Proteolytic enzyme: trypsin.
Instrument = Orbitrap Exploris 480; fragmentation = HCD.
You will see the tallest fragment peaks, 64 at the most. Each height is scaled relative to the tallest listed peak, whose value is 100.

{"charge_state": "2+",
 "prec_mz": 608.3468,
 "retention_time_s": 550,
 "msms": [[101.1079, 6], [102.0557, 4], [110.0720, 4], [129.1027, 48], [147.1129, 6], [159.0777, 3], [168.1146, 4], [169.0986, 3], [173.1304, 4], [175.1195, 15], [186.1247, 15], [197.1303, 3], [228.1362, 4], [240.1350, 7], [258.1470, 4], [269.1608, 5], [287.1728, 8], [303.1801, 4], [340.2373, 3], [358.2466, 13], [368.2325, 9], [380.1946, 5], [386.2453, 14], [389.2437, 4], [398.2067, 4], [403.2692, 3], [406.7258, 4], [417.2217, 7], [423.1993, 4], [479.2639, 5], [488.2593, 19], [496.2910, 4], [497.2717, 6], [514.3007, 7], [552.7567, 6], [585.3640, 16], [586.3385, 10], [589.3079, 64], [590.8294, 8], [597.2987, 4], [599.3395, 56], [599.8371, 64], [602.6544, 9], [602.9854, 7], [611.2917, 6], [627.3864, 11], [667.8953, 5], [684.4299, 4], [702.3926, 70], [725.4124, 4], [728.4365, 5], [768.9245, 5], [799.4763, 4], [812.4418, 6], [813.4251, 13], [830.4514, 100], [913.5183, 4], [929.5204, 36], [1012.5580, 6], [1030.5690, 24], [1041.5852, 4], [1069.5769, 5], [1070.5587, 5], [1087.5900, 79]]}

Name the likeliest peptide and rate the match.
{"KGTVQLTANQR": "99%"}

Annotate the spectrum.
175.1195 -> y1, 303.1801 -> y2, 417.2217 -> y3, 488.2593 -> y4, 589.3079 -> y5, 702.3926 -> y6, 830.4514 -> y7, 929.5204 -> y8, 1030.5690 -> y9, 1087.5900 -> y10, 186.1247 -> b2, 287.1728 -> b3, 386.2453 -> b4, 514.3007 -> b5, 627.3864 -> b6, 728.4365 -> b7, 799.4763 -> b8, 913.5183 -> b9, 812.4418 -> y7-18, 813.4251 -> y7-17, 406.7258 -> y7-18(2+), 1012.5580 -> y9-18, 1069.5769 -> y10-18, 1070.5587 -> y10-17, 168.1146 -> b2-18, 169.0986 -> b2-17, 269.1608 -> b3-18, 368.2325 -> b4-18, 496.2910 -> b5-18, 497.2717 -> b5-17, 101.1079 -> a1, 358.2466 -> a4, 599.3395 -> parent-18(2+), 599.8371 -> parent-17(2+), 159.0777 -> internal GT, 228.1362 -> internal VQ, 240.1350 -> internal GTV-18, 258.1470 -> internal GTV

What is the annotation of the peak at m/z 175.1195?
m/z 175.1195 is identified as y1, representing the last residue (R), charge 1+.

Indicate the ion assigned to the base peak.
Ion y7 is the peak at m/z 830.4514: the last 7 residues (QLTANQR), charge 1+.

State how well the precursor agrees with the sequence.
Calculation gives m/z 608.3438, hence an error of +4.9 ppm.